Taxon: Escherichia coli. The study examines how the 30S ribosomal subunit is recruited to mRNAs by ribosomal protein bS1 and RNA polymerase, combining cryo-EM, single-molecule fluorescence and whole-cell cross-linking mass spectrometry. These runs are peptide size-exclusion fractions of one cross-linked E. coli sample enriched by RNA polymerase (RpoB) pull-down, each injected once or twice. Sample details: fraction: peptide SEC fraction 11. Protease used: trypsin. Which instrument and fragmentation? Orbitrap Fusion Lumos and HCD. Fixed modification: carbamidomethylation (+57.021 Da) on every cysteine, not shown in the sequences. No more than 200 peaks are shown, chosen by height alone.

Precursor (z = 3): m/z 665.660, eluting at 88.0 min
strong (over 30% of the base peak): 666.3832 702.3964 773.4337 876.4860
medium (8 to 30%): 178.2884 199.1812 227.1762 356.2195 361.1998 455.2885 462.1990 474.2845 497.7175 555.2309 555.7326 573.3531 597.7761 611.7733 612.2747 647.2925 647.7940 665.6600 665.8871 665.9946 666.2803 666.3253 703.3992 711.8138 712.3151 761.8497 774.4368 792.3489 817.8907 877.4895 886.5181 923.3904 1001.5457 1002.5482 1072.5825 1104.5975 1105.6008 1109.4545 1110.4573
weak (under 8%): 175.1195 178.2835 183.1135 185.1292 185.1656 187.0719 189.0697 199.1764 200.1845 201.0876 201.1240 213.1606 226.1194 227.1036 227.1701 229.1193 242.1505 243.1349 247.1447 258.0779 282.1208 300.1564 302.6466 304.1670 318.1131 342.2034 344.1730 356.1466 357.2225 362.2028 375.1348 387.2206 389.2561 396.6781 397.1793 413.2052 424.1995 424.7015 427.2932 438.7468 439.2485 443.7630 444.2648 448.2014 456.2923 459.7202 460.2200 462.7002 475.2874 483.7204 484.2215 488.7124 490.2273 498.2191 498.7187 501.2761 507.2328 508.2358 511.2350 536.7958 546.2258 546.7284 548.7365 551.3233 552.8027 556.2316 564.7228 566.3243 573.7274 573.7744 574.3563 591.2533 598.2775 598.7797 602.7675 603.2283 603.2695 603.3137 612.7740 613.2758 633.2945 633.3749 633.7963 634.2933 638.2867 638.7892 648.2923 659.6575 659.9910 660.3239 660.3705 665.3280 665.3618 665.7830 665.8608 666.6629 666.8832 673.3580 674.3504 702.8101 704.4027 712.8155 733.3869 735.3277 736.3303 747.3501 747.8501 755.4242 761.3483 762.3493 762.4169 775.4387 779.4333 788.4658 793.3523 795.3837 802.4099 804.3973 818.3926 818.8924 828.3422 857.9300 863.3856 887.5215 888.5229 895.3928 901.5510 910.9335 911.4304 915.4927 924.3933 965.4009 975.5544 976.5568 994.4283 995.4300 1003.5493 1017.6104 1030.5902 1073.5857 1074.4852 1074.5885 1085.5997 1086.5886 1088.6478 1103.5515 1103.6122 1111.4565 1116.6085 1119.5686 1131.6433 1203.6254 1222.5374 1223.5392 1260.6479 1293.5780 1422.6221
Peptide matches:
1. SGHPGAPMGMADIAEVLWR | 99%
Elemental formula: C87H135N25O25S2
Explained intensity: 58%
Bond coverage: 14 of 18
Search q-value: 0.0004
Source protein: Transketolase 1 (tktA, P27302)
Position in protein: 24-42
Taxon: Escherichia coli
Order not shown by the fragments: S1-H3, P4-A6
Assignments: 175.12 (y(1)) | 185.13 (int. IA) | 185.17 (int. VL-CO) | 187.07 (int. AD) | 189.07 (int. MG) | 201.09 (int. AE) | 201.12 (int. DI-CO) | 213.16 (int. VL) | 226.12 (int. PGA) | 229.12 (int. DI) | 282.12 (b(3)) | 300.16 (int. ADI) | 302.65 (b(7)^2+) | 318.11 (int. MAD) | 342.20 (int. EVL) | 344.17 (y(2)-NH3) | 361.20 (y(2)) | 362.20 (y(2) M+1) | 375.13 (int. GMAD) | 387.22 (y(6)^2+) | 396.68 (b(9)^2+) | 397.18 (b(9)^2+ M+1) | 443.76 (y(7)^2+) | 444.26 (y(7)^2+ M+1) | 462.20 (b(10)^2+) | 462.70 (b(10)^2+ M+1) | 474.28 (y(3)) | 475.29 (y(3) M+1) | 488.71 (b(11)-H2O^2+) | 497.72 (b(11)^2+) | 498.22 (b(11)^2+ M+1) | 498.72 (b(11)^2+ M+2) | 501.28 (y(8)^2+) | 507.23 (b(6)) | 508.24 (b(6) M+1) | 511.24 (int. PGAPMG) | 536.80 (y(9)^2+) | 546.23 (b(12)-H2O^2+) | 546.73 (b(12)-H2O^2+ M+1) | 555.23 (b(12)^2+) | 555.73 (b(12)^2+ M+1) | 556.23 (b(12)^2+ M+2) | 573.35 (y(4)) | 574.36 (y(4) M+1) | 602.77 (b(13)-H2O^2+) | 603.23 (int. PMGMAD) | 603.27 (b(13)-H2O^2+ M+1) | 611.77 (b(13)^2+) | 612.27 (b(13)^2+ M+1) | 612.77 (b(13)^2+ M+2) | 613.28 (b(13)^2+ M+3) | 638.29 (b(14)-H2O^2+) | 638.79 (b(14)-H2O^2+ M+1) | 647.29 (b(14)^2+) | 647.79 (b(14)^2+ M+1) | 648.29 (b(14)^2+ M+2) | 659.66 (parent-H2O^3+) | 659.99 (parent-NH3^3+) | 660.32 (parent-NH3^3+ M+1) | 665.66 (parent^3+) | 702.40 (y(5)) | 702.81 (b(15)-H2O^2+) | 703.40 (y(5) M+1) | 704.40 (y(5) M+2) | 711.81 (b(15)^2+) | 712.32 (b(15)^2+ M+1) | 712.82 (b(15)^2+ M+2) | 735.33 (b(8)) | 736.33 (b(8) M+1) | 755.42 (y(6)-H2O) | 761.35 (b(16)^2+) | 761.85 (b(16)^2+ M+1) | 762.35 (b(16)^2+ M+2) | 773.43 (y(6)) | 774.44 (y(6) M+1) | 775.44 (y(6) M+2) | 792.35 (b(9)) | 793.35 (b(9) M+1) | 817.89 (b(17)^2+) | 818.39 (b(17)^2+ M+1) | 818.89 (b(17)^2+ M+2) | 886.52 (y(7)) | 887.52 (y(7) M+1) | 888.52 (y(7) M+2) | 895.39 (a(10)) | 910.93 (b(18)^2+) | 911.43 (b(18)^2+ M+1) | 923.39 (b(10)) | 924.39 (b(10) M+1) | 994.43 (b(11)) | 995.43 (b(11) M+1) | 1001.55 (y(8)) | 1002.55 (y(8) M+1) | 1003.55 (y(8) M+2) | 1072.58 (y(9)) | 1073.59 (y(9) M+1) | 1074.59 (y(9) M+2) | 1109.45 (b(12)) | 1110.46 (b(12) M+1) | 1111.46 (b(12) M+2) | 1203.63 (y(10)) | 1222.54 (b(13)) | 1223.54 (b(13) M+1) | 1260.65 (y(11)) | 1293.58 (b(14)) | 1422.62 (b(15))